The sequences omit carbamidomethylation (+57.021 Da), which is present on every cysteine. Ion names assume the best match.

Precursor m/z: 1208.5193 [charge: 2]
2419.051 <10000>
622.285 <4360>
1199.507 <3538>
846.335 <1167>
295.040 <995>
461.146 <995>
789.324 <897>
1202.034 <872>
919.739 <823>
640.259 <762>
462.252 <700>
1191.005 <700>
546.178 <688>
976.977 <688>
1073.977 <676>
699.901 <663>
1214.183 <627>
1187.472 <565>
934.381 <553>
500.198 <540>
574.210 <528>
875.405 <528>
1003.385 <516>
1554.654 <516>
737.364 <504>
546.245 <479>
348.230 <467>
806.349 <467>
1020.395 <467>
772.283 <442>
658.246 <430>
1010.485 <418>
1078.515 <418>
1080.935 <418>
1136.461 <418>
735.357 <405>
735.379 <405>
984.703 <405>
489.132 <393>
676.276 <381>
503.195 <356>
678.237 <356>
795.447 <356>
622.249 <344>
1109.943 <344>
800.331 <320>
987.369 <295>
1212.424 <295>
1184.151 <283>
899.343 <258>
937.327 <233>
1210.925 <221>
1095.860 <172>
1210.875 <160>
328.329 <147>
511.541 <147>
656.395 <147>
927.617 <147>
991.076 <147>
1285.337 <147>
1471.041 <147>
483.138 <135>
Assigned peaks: 462.252 is y4, 622.285 is y5 +C, 735.379 is y6 +L, 503.195 is b4, 789.324 is b7 +ATN, 846.335 is b8 +G, 1020.395 is b10 +SS, 658.246 is b6-NH3, 772.283 is b7-NH3, 1003.385 is b10-NH3, 1199.507 is p-H2O 2+, 461.146 is NCDA internal
Proposed peptide: INCDATNGSSFDQAAELCDSIK (0.90)
Mods: only the fixed ones
Formula: C97H154N28O40S2
Calculated mass: 2415.0319 Da
Share of listed intensity explained: 32%
Neutral mass: 2415.024 Da
Order not shown by the fragments: I1-D4, A5-N7, F11-E16, D19-K22

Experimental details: The sample was prepared from Caulobacter vibrioides NA1000. The proteins were cleaved with trypsin. Tandem mass spectra were obtained on timsTOF Pro.